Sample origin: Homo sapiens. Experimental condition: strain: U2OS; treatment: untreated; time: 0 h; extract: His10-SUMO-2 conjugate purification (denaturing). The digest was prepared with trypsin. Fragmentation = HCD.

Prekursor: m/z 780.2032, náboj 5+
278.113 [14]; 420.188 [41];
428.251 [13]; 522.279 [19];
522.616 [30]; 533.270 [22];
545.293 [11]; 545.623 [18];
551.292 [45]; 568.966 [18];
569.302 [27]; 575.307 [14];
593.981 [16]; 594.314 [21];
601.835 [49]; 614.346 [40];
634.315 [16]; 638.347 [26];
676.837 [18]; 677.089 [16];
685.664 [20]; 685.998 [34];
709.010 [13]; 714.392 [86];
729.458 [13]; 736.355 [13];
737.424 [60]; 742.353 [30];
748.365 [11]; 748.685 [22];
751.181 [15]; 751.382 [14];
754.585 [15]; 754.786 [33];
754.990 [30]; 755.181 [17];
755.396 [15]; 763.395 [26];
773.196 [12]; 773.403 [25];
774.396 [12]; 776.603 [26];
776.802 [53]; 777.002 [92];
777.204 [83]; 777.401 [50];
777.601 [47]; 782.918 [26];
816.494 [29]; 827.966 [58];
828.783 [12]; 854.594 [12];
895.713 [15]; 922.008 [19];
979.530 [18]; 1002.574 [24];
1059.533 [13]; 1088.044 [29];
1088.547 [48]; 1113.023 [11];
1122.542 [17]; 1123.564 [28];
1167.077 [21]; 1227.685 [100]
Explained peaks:
428.25 → int PTTK
522.28 → b_14+++
522.62 → b_14+++ M+1
545.29 → b_10++
551.29 → b_15+++
593.98 → b_17+++
594.31 → b_17+++ M+1
601.84 → b_11++
614.35 → y_10++
685.66 → b_19+++
686.00 → b_19+++ M+1
714.39 → b_13++
729.46 → y_6
748.37 → b_21+++
776.60 → parent-H2O^5
776.80 → parent-NH3^5
777.00 → parent-NH3^5 M+1
777.20 → parent-NH3^5 M+2
777.40 → parent-NH3^5 M+3
782.92 → b_14++
816.49 → y_7
827.97 → y_14++
922.01 → y_16++
979.53 → y_17++
1002.57 → y_8
1059.53 → y_18++
1088.04 → y_19++
1088.55 → y_19++ M+1
1113.02 → b_21-H2O++
1123.56 → y_20++
1167.08 → y_21++
1227.69 → y_10
What it could be:
1. YRPASSRSALIPQHSAGC[+57.0215]DSTPTTKPQWSLELARK [0.90]
Molecular formula: C168H270N52O53S
Mass error: +1.1 ppm
Share of listed intensity explained: 62%
Protein: Transcription initiation factor TFIID subunit 2 (TAF2, Q6P1X5)
Protein positions: 1076-1110
Species: Homo sapiens
Precursor neutral mass: 3895.980 Da